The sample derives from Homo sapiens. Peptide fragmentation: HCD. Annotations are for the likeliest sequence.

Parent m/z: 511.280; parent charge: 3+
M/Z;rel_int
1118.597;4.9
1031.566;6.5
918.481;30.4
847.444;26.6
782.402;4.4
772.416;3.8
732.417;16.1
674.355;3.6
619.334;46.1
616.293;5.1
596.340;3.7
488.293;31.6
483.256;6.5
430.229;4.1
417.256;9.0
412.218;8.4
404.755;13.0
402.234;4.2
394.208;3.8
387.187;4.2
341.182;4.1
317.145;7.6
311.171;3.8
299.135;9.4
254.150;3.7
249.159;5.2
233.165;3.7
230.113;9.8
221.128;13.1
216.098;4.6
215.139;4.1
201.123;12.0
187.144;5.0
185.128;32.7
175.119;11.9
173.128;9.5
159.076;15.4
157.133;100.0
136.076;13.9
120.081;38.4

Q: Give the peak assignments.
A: [(157.13, "a2"), (619.33, "y5"), (185.13, "b2"), (488.29, "y4"), (918.48, "y8"), (847.44, "y7"), (732.42, "y6"), (159.08, "internal-TG"), (201.12, "internal-SL"), (230.11, "internal-TGA"), (173.13, "internal-SL-28"), (417.26, "y3"), (317.15, "internal-TGAS"), (1031.57, "y9"), (483.26, "b6-18"), (187.14, "internal-IT-28"), (1118.60, "y10"), (216.10, "internal-GAS"), (782.40, "b9-18"), (387.19, "internal-SLAD"), (215.14, "internal-IT"), (596.34, "b7-18"), (674.36, "y13(2+)")]

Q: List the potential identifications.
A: AITGASLADIMAKRN
Certainty: 99%
Close rivals: none found

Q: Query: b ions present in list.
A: b2.